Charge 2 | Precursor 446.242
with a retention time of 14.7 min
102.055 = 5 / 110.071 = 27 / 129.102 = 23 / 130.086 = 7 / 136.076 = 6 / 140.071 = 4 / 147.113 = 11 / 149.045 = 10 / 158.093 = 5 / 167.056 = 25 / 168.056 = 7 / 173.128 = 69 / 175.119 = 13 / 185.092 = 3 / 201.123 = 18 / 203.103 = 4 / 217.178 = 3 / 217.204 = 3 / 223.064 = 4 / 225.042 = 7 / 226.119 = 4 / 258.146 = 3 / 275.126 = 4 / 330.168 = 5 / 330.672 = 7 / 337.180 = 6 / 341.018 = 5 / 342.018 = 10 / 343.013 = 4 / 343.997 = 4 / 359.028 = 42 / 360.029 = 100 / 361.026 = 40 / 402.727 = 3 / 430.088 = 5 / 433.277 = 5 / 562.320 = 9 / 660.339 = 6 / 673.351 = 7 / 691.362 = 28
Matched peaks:
Imm-E	102.06
y1-H2O	129.10
y1-NH3	130.09
y1	147.11
a2	173.13
b2	201.12
b3	330.17
y6-H2O(2+)	337.18
y7(2+)	402.73
y4	433.28
y5	562.32
y6-H2O	673.35
y6	691.36
Candidates, best first:
1. SLEEGTKK	99%
Elemental formula: C37H66N10O15
Calculated mass: 890.4709 Da
Bond coverage: 5 of 7
From protein: Beta-adducin (ADD2, P35612)
Species: Homo sapiens
Measured neutral mass: 890.469 Da

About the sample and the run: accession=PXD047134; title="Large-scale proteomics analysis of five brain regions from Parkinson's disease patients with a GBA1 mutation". The specimen is from Homo sapiens. Sample conditions: material: brain tissue; clinical group: idiopathic Parkinson's disease. The proteins were cleaved with trypsin. MS/MS on Q Exactive HF, fragmentation by HCD.